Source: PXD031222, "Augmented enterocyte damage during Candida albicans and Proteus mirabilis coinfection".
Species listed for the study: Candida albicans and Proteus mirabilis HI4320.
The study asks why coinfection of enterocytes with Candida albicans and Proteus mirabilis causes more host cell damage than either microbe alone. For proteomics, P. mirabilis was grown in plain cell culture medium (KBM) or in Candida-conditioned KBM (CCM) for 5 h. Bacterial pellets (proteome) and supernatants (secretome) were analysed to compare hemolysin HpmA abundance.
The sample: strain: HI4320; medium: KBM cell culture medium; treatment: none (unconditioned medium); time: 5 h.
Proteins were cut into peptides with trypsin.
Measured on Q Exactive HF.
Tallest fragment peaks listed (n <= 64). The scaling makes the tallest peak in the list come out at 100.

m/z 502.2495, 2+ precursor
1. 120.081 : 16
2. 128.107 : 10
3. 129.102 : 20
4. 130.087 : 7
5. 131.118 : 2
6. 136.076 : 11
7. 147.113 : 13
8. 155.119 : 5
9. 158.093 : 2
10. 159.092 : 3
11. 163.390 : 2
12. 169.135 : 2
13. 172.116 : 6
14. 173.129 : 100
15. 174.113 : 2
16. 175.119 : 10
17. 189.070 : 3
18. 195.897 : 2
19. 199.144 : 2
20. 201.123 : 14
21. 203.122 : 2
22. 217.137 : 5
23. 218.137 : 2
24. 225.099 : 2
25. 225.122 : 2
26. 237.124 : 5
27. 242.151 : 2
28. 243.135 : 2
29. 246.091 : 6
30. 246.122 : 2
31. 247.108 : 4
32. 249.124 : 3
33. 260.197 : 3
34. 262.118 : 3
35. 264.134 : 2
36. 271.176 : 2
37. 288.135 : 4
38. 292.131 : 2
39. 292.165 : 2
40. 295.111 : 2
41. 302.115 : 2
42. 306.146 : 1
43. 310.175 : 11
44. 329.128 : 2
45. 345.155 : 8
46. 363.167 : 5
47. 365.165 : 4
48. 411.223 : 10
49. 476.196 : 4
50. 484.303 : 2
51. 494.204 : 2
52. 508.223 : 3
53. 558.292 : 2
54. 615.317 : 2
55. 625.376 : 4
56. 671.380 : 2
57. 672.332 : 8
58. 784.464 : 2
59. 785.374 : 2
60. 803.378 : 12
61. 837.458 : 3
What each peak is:
147.113: y1 +K
310.175: y2 +Y
411.223: y3 +T
558.292: y4 +F
615.317: y5 +G
672.332: y6 +G
803.378: y7 +M
201.123: b2 +TV
129.102: y1-H2O
130.087: y1-NH3
292.165: y2-H2O
785.374: y7-H2O
173.129: a2
189.070: internal MG
246.091: internal MGG
249.124: internal FT
262.118: internal GGF
288.135: internal GFT-H2O
306.146: internal GFT
363.167: internal GGFT
120.081: imm F
136.076: imm Y
Best match: TVMGGFTYK - 0.99
Precursor mass error: -0.0 ppm; Share of listed intensity explained: 68%; Bonds covered: 7 of 8; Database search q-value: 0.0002; Source protein: MltA-interacting protein (mipA, B4EXT9); Location: 110-118; Taxon: Proteus mirabilis; Order not shown by the fragments: T1-V2